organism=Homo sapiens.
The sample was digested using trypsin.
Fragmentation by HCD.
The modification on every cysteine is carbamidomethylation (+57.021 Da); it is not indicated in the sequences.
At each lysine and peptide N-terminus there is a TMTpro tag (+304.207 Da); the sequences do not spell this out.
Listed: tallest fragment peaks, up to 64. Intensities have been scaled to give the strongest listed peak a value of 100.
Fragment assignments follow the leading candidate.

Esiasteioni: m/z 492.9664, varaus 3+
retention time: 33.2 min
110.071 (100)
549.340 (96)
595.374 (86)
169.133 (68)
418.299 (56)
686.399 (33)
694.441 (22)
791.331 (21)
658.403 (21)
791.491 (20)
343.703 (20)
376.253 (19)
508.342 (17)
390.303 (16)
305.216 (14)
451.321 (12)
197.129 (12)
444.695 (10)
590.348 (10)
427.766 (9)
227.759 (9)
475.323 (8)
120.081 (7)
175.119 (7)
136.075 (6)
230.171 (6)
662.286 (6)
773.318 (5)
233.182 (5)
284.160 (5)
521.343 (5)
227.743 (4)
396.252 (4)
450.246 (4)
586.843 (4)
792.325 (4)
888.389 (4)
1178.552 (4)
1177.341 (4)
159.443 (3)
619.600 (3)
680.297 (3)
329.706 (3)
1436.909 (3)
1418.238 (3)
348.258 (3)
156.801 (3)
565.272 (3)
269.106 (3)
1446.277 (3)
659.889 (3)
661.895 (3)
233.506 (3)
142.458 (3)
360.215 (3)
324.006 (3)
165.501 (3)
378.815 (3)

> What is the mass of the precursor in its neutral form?
1475.877 Da; that is (m/z − 1.00728) times 3.

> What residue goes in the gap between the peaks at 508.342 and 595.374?
They sit 87.032 apart, and that matches serine (S) (residue mass 87.032).

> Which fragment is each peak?
451.321 = y1 +K; 508.342 = y2 +G; 595.374 = y3 +S; 694.441 = y4 +V; 791.491 = y5 +P; 396.252 = y5^2; 418.299 = b1 +I; 549.340 = b2 +M; 686.399 = b3 +H; 343.703 = b3^2; 390.303 = a1; 521.343 = a2; 658.403 = a3; 169.133 = int(PV-CO); 197.129 = int(PV); 269.106 = int(MH); 284.160 = int(PVS); 110.071 = immonium H; 305.216 = cleaved tag

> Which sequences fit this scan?
IMHPVSGK, probability 99%

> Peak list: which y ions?
y1, y2, y3, y4 and y5.

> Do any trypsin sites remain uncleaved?
None.